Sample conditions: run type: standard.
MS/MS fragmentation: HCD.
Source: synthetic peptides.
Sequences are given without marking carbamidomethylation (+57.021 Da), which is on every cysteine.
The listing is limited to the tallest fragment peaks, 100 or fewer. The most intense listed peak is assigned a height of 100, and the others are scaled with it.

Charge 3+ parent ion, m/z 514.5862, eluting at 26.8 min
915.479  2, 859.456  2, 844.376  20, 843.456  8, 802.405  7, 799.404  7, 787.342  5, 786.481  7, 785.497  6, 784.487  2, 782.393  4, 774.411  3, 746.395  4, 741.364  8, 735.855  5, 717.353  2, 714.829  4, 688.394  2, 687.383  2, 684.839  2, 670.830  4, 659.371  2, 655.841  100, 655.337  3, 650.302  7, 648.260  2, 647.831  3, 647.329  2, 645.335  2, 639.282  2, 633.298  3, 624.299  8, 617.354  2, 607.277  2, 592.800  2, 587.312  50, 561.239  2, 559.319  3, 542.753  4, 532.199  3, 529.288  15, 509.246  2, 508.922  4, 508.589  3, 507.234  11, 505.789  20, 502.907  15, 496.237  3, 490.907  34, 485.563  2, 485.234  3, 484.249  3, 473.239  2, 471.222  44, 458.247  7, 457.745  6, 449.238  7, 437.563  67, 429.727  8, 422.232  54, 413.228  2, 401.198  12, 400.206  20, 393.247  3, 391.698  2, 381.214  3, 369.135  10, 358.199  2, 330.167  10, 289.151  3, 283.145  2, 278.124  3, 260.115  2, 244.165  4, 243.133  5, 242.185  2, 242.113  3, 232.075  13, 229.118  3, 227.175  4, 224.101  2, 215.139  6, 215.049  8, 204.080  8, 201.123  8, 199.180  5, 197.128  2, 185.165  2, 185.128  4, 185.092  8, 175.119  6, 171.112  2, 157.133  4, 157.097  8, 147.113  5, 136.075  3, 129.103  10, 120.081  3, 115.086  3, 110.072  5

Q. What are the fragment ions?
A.
H immonium: 110.07
Y immonium: 136.08
y1+: 175.12
a2+: 204.08
b2+: 232.08
b3+: 369.14
b6++: 401.20
y10+++: 437.56
y7++: 449.24
y3+: 458.25
y11+++: 490.91
b8++: 507.23
y4+: 529.29
b4+: 532.20
b9++: 542.75
y9++: 587.31
y10-NH3++: 647.33
y10-NH3++ isotope: 647.83
y10++: 655.84
y11++: 735.86
y6+: 741.36

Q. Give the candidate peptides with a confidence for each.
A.
#1 ACHYLRPDAPWR (confidence 99%)